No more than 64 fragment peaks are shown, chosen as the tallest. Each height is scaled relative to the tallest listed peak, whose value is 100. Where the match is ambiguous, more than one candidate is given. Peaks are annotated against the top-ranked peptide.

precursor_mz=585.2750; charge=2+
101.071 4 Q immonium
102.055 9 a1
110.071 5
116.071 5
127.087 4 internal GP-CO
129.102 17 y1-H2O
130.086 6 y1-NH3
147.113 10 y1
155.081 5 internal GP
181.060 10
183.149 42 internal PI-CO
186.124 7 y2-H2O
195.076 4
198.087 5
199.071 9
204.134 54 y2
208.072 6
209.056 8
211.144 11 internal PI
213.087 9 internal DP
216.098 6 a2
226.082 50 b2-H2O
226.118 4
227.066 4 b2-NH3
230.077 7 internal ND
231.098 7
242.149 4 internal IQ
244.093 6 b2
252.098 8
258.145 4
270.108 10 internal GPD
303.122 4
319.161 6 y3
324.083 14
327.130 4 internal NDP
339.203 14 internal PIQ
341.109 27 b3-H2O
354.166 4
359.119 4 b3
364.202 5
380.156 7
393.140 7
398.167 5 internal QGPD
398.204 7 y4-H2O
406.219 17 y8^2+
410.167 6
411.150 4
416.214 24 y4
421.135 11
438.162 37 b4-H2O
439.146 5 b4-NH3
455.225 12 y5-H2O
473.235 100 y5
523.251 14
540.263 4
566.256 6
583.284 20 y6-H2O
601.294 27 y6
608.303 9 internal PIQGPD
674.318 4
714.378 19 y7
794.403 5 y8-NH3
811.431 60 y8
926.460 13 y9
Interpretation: ENDPIQGPDGK, confident, 99%
PTMs: none
Calculated mass: 1168.5360 Da
Backbone bonds with an ion: 9 of 10
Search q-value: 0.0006
Protein: Serine protease inhibitor Kazal-type 5 (SPINK5, Q9NQ38)
Protein's organism: Homo sapiens
Observed mass: 1168.535 Da

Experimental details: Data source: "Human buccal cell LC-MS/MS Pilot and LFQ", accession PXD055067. Biological source: Homo sapiens. Sample details: material: buccal epithelial cells; clinical group: healthy control. Proteolysis: trypsin. Instrument and fragmentation method: Q Exactive HF-X, HCD.